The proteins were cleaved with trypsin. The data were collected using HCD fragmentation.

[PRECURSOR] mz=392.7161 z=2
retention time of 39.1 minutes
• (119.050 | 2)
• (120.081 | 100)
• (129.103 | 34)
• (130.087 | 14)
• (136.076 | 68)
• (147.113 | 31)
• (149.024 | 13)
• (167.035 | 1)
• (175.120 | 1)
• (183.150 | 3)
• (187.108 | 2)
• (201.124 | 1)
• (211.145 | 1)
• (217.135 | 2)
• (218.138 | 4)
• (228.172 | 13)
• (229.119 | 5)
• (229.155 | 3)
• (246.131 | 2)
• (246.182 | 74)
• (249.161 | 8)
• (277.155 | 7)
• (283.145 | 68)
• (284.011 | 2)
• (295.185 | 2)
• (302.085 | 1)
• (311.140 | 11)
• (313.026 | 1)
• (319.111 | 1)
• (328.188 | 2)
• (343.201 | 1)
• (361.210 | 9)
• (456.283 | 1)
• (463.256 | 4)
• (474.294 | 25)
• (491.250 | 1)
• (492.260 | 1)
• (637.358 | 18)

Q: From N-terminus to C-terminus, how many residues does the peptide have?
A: Residue count: 6.

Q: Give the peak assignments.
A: 147.113 y1 +K, 246.182 y2 +V, 361.210 y3 +D, 474.294 y4 +L, 637.358 y5 +Y, 311.140 b2 +FY, 129.103 y1-H2O, 130.087 y1-NH3, 228.172 y2-H2O, 229.155 y2-NH3, 343.201 y3-H2O, 456.283 y4-H2O, 283.145 a2, 201.124 internal LD-CO, 229.119 internal LD, 249.161 internal YL-CO, 277.155 internal YL, 328.188 internal LDV, 491.250 internal YLDV, 120.081 imm F, 136.076 imm Y

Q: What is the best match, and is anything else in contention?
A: FYLDVK 0.90 / FYIDVK 0.10
The sequence fits with Ile and with Leu.

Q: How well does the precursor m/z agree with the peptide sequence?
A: Calc. m/z 392.7156, error +1.2 ppm.